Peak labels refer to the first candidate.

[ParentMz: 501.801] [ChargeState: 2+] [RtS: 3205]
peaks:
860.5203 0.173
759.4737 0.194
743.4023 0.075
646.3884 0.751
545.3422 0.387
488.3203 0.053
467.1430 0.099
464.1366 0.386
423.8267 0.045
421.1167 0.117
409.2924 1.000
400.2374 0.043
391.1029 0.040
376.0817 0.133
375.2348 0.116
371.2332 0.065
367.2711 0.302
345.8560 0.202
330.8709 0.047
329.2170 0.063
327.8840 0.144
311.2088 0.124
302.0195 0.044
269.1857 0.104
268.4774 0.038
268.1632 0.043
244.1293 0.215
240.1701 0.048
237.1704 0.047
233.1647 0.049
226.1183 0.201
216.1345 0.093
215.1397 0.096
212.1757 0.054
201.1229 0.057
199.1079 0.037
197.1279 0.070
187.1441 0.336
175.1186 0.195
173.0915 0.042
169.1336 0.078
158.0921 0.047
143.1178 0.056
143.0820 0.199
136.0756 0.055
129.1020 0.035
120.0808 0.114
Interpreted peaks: y1 (175.1186), y3 (375.2348), y4 (488.3203), y5 (545.3422), y6 (646.3884), y7 (759.4737), y8 (860.5203), b2 (143.0820), b3 (244.1293), y1-NH3 (158.0921), y7-H2O^2+ (371.2332), b3-H2O (226.1183), a3 (216.1345)
Proposed peptides:
1. AATLTGLSIR (99%)
Mods: none
Molecular formula: C43H79N13O14
Monoisotopic mass: 1001.5869 Da
Bonds covered: 7 of 9
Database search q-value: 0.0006
Species: Salpingoeca rosetta

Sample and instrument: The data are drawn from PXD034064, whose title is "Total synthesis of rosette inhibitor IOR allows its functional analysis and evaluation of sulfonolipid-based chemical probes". The proteins had been digested by trypsin.